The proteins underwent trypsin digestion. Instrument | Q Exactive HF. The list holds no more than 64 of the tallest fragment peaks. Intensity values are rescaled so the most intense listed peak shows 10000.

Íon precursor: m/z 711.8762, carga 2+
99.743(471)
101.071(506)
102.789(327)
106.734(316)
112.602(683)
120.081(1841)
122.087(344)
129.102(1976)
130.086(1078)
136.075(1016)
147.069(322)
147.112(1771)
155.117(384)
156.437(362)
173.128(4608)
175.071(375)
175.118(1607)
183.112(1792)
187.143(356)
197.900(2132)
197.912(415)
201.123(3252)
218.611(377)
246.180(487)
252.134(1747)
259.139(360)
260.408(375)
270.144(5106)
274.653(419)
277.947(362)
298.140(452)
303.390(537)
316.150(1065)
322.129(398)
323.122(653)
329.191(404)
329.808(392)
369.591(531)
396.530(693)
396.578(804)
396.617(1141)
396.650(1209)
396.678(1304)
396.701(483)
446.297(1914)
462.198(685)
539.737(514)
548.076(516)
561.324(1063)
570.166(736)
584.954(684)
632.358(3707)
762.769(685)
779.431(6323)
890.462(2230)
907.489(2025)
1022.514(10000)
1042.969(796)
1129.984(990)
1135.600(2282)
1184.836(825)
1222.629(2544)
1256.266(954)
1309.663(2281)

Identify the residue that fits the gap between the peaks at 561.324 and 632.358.
Taking the difference yields 71.034, in agreement with alanine (A), residue mass 71.037.

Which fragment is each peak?
147.112  y1 +K
246.180  y2 +V
446.297  y4 +SL
561.324  y5 +D
632.358  y6 +A
779.431  y7 +F
907.489  y8 +Q
1022.514  y9 +D
1135.600  y10 +L
1222.629  y11 +S
1309.663  y12 +S
201.123  b2 +LS
129.102  y1-H2O
130.086  y1-NH3
890.462  y8-NH3
183.112  b2-H2O
270.144  b3-H2O
173.128  a2
175.071  internal-SS
298.140  internal-SLD-H2O
316.150  internal-SLD
462.198  internal-DQFA
101.071  imm. Q
120.081  imm. F

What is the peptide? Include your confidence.
LSSLDQFADSLVK
Estimated confidence: almost certain, 99%
Close rivals: none